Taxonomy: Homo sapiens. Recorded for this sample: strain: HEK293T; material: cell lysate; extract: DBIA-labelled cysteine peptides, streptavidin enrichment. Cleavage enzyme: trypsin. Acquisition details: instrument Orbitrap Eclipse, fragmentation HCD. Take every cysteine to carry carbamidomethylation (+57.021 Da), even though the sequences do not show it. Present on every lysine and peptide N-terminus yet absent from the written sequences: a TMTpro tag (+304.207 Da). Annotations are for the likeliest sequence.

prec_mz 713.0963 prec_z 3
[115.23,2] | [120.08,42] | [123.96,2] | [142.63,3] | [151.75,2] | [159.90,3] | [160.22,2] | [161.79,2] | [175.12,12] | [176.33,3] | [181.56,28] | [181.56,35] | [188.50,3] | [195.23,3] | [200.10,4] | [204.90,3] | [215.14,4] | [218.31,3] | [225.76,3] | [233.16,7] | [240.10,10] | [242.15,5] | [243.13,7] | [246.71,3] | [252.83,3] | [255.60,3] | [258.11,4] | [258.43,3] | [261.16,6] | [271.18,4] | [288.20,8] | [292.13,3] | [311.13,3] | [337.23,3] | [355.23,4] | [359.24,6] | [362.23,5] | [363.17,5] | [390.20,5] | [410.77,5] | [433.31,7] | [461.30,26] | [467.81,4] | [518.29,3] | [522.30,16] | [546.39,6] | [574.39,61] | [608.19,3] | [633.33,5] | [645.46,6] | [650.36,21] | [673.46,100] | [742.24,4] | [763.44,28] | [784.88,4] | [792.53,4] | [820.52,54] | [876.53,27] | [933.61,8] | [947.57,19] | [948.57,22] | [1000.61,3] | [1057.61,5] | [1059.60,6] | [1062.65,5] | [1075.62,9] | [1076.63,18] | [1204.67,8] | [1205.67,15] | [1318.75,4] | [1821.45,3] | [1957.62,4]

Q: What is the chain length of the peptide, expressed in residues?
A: 16 residues.

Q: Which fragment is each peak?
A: y1 +R (175.12) | y2 +L (288.20) | y3 +A (359.24) | y4 +Y (522.30) | y5 +Q (650.36) | y6 +I (763.44) | y7 +L (876.53) | y8 +A (947.57) | y9 +Q (1075.62) | y10 +E (1204.67) | b1 +G (362.23) | b2 +V (461.30) | b3 +L (574.39) | b4 +V (673.46) | b5 +F (820.52) | b6 +L (933.61) | b7 +E (1062.65) | y2-NH3 (271.18) | y5-NH3 (633.33) | a2 (433.31) | a3 (546.39) | a4 (645.46) | a5 (792.53) | internal QA (200.10) | internal LE-CO (215.14) | internal FL-CO (233.16) | internal EQ-H2O (240.10) | internal IQ (242.15) | internal LE (243.13) | internal EQ (258.11) | internal FL (261.16) | internal QY (292.13) | internal LIQ (355.23) | internal QYA (363.17) | internal FLE (390.20) | immonium F (120.08) | y8 13C (948.57)

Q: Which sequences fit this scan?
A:
#1 GVLVFLEQALIQYALR: 99%